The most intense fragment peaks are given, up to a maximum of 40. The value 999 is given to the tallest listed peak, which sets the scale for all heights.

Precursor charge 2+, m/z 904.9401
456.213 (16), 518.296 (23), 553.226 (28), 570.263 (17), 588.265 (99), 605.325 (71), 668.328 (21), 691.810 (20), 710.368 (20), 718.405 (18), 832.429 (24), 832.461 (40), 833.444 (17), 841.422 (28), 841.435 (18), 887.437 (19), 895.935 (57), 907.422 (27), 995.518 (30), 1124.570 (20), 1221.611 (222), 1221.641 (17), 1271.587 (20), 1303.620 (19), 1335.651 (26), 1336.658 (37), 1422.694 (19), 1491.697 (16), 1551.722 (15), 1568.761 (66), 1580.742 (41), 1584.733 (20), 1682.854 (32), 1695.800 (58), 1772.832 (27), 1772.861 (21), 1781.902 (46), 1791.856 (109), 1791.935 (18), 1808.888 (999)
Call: IDASSNPEYNLSTNVGK
P(correct): 0.99
Other possibilities: -
Mods: none | Formula: C76H121N21O30 | Mass error: +3.8 ppm | Explained intensity: 34% | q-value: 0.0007 | Residues the ladder does not order: A3-S4, T13-K17
What each peak is:
- 1221.611: y11
- 588.265: b6
- 605.325: y6
- 1695.800: y16
- 895.935: precursor-18(2+)
- 1580.742: y15
- 832.461: y8
- 1336.658: y12 13C
- 995.518: y9
- 1335.651: y12
- 518.296: y5
- 668.328: y12(2+)
- 1124.570: y10
- 1422.694: y13
- 718.405: y7
- 570.263: b6-18
- 456.213: b5-18
- 1491.697: y14-18

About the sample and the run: organism=Chryseobacterium nematophagum. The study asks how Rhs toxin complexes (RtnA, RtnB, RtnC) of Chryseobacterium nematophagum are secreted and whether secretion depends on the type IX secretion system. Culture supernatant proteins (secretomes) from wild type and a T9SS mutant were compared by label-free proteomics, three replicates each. Experimental condition: material: culture supernatant (secreted proteins); genotype: wild type; time: overnight culture; extract: TCA precipitation. For digestion, trypsin was used. Spectrometer: timsTOF HT.